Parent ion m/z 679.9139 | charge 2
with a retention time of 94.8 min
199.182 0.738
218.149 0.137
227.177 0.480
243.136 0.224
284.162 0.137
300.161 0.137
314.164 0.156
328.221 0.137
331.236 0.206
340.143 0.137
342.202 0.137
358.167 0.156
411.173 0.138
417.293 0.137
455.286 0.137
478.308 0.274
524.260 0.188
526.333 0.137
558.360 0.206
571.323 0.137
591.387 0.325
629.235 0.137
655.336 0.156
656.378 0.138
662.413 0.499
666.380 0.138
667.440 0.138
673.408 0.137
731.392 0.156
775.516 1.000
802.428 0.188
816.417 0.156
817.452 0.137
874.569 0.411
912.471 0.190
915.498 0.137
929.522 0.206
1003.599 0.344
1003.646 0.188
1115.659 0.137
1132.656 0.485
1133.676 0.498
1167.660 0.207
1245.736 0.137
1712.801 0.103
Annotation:
199.182	a2
218.149	y2
227.177	b2
328.221	a3
331.236	y3
342.202	internal EVL
478.308	y4
591.387	y5
662.413	y6
775.516	y7
874.569	y8
1003.599	y9
1132.656	y10
1245.736	y11
Likeliest peptide: LLEEVLALFLAK
Match confidence: very strong, 99%
Modifications: none
Molecular formula: C66H111N13O17
Error: -6.5 ppm
Intensity explained: 51%

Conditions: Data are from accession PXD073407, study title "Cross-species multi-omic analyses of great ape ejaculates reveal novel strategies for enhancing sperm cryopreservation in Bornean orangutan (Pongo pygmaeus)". Species listed for the study: Pan troglodytes and Pongo pygmaeus. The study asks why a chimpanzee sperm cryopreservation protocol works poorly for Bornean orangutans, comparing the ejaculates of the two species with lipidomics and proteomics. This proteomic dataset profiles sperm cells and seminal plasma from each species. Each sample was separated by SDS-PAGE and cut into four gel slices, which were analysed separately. Conditions of this sample: material: sperm cells. The protein sample was treated with trypsin for digestion. Spectrometer: Orbitrap Fusion.